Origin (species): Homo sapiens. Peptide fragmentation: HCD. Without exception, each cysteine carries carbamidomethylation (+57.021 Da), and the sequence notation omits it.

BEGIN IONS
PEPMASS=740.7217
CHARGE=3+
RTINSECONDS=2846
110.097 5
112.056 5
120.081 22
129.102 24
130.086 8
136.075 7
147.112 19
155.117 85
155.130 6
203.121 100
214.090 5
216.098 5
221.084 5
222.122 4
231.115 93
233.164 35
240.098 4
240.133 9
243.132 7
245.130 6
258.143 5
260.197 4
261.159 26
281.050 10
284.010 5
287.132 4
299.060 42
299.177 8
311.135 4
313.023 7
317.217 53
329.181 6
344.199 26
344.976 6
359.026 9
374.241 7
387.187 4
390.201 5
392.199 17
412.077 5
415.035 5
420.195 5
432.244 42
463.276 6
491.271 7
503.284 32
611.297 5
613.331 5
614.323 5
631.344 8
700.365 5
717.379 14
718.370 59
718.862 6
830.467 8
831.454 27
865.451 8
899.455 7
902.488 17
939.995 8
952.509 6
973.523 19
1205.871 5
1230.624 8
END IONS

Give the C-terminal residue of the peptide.
K (lysine).

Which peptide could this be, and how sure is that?
VMLFLEEKEQAALSQAN(deam)GIK, very high, 99%

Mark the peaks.
a2: 203.121
b2: 231.115
y7: 718.370
y3: 317.217
y4: 432.244
internal LF-CO: 233.164
y5: 503.284
y8: 831.454
b3: 344.199
internal LF: 261.159
y1-H2O: 129.102
immonium F: 120.081
y1: 147.112
y10: 973.523
y9: 902.488
internal MLF: 392.199
internal EK-H2O: 240.133
y1-NH3: 130.086
y12: 1230.624
y6: 631.344
y16++: 865.451
internal LFL: 374.241
b4: 491.271
internal LE: 243.132
internal ML: 245.130
internal LSQ: 329.181
internal EK: 258.143
y7-H2O: 700.365
internal FLE: 390.201
internal SQ: 216.098
internal EEK: 387.187
y2: 260.197
internal SQA: 287.132

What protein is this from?
Tripartite motif-containing protein 16-like protein (TRIM16L, Q309B1), residues 17 to 36 (not unique: other genes encoding it, 1).

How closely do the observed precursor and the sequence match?
theoretical_mz=740.7242; error=-3.4 ppm.

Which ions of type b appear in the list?
b2, b3 and b4.